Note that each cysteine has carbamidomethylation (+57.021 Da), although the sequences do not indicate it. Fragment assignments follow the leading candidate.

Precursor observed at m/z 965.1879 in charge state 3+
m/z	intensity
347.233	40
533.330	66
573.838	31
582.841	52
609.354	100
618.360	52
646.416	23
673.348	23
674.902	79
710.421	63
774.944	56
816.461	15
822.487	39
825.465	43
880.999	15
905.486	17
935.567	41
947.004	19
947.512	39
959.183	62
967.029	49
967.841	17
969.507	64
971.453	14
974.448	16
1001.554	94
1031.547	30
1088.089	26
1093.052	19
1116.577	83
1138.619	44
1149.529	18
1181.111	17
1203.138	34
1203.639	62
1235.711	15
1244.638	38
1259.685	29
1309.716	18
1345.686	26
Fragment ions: 347.233: y3 +TVK; 533.330: y5 +SV; 646.416: y6 +I; 1001.554: y9 +PEE; 1116.577: y10 +D; 1244.638: y11 +Q; 1345.686: y12 +T; 673.348: y12^2; 822.487: b7; 935.567: b8 +I; 582.841: b10^2 +QT; 1235.711: b11 +A; 618.360: b11^2; 674.902: b12^2 +L; 710.421: b13^2 +A; 774.944: b14^2 +E; 825.465: b15^2 +T; 947.004: b17^2 +QD; 1181.111: b21^2; 573.838: b10-H2O^2; 609.354: b11-H2O^2; 816.461: b15-H2O^2; 959.183: parent-H2O^3; 947.512: b17^2 M+1
Leading candidate: RPLIDQVIQTALAETQDPEEISVTVK (98%)
Chemical formula: C126H213N33O44; Precursor error: -0.9 ppm; Backbone bonds with an ion: 13 of 25; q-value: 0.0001; Neutral mass: 2892.542 Da; Order not shown by the fragments: R1-V7, Q9-T10, P18-E20, S22-V23, T24-K26

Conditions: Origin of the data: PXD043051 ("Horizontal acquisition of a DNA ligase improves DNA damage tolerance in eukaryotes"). Organism: Adineta vaga. Conditions of this sample: material: whole animal soluble protein extract. Digestion enzyme: trypsin. The data come from timsTOF Pro.